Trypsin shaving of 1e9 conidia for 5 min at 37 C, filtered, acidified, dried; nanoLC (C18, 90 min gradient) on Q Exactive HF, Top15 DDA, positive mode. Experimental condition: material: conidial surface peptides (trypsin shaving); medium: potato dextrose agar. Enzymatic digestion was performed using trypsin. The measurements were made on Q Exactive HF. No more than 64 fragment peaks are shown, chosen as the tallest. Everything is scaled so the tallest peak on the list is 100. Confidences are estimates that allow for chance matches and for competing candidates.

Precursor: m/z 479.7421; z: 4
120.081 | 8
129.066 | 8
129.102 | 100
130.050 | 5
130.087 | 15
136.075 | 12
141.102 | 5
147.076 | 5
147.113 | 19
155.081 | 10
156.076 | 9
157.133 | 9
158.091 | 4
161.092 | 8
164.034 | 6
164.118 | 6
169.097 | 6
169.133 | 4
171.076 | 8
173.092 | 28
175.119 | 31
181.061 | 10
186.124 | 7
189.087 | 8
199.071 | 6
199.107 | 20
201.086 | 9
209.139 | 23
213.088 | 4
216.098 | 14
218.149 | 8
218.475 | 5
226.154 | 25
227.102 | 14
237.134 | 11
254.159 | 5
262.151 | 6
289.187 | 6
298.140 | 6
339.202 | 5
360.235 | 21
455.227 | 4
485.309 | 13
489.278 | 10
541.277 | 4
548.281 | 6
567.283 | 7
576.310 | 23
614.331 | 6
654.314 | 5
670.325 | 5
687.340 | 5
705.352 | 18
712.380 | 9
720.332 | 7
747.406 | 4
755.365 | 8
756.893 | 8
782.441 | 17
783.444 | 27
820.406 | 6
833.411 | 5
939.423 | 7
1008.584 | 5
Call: SQTSSPRPELQESEGKR
ID confidence: 0.99
Modified residues: none
Formula: C77H130N26O31
Theoretical neutral mass: 1914.9395 Da
Bond coverage: 8 of 16
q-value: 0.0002
Neutral mass: 1914.939 Da
Residues the ladder does not order: S1-Q2, T3-S4, S5-L10, G15-K16
Matched peaks: 175.119 [y1] | 576.310 [y5] | 360.235 [y3] | 705.352 [y6] | 216.098 [b2] | 489.278 [y4] | 756.893 [y13(2+)] | 199.071 [b2-NH3] | 833.411 [y7] | 687.340 [y6-H2O] | 158.091 [y1-NH3]